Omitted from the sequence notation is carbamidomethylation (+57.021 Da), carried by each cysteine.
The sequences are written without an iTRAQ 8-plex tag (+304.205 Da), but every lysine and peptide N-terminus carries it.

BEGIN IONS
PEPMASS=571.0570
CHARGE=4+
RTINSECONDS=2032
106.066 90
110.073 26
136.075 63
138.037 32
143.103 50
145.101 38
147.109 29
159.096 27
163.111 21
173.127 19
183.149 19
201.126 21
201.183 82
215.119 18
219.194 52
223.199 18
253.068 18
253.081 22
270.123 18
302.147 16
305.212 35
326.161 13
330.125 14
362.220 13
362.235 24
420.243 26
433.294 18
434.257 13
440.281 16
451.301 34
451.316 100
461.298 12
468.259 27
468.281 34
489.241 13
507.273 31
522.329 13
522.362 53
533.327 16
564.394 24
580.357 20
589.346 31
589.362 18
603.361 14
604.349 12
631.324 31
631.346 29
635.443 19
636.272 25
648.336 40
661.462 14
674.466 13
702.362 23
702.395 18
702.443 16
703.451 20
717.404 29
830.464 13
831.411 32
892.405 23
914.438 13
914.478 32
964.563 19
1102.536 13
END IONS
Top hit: YYAETVSSLNDVLAK (confidence 99%)
Modified residues: only the fixed ones
Molecular formula: C89[13C]14H165N23[15N]2O32
Calculated mass: 2280.2463 Da
Error: -20.7 ppm
Explained intensity: 27%
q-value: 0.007
Measured neutral mass: 2280.199 Da
Marked peaks: 451.316 is y1 | 522.362 is y2 | 635.443 is y3 | 468.281 is b1 | 631.346 is b2 | 702.362 is b3 | 831.411 is b4 | 717.404 is y11-NH3++ | 914.438 is b5-H2O | 440.281 is a1 | 603.361 is a2 | 136.075 is immonium Y | 305.212 is tag ion

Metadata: The sample derives from Arachis hypogaea. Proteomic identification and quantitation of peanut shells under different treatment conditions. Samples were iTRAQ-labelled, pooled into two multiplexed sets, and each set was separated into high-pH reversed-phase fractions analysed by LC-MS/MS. Sample details: run type: fraction series; material: shell; extract: high-pH reversed-phase peptide fraction; itraq channels: mixed treatment conditions. Proteolysis was carried out with trypsin. MS used: TripleTOF 5600.